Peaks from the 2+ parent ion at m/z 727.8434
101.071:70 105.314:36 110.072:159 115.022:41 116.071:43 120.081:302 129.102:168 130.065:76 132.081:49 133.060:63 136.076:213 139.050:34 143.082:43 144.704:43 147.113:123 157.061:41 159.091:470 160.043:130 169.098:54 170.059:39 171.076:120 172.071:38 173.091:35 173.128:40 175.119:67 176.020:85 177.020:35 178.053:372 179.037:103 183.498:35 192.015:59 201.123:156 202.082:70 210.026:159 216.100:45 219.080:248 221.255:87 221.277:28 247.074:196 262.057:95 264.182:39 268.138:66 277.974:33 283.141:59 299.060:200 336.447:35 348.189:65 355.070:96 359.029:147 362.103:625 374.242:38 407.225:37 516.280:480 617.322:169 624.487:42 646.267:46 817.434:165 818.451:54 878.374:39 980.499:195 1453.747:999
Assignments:
- 147.113: y1
- 348.189: y3
- 516.280: y5
- 617.322: y6
- 817.434: y8
- 980.499: y9
- 247.074: b2
- 362.103: b3
- 129.102: y1-H2O
- 219.080: a2
- 283.141: internal PAN
- 136.076: immonium Y
Putative peptide: DMDIYSLTPANSK (near certain, 99%)
PTMs: none
Chemical formula: C62H99N15O23S
Calculated mass: 1453.6759 Da
Precursor error: -2.5 ppm
Intensity explained: 34%
Observed mass: 1453.672 Da
Stretches of unproven order: D1-M2, S6-L7, P9-A10, N11-S12

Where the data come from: Enzyme: trypsin. The instrument in this experiment was Orbitrap Fusion. Peaks come from MaxQuant's processed lists, in which most multiply charged fragments are given as 1+.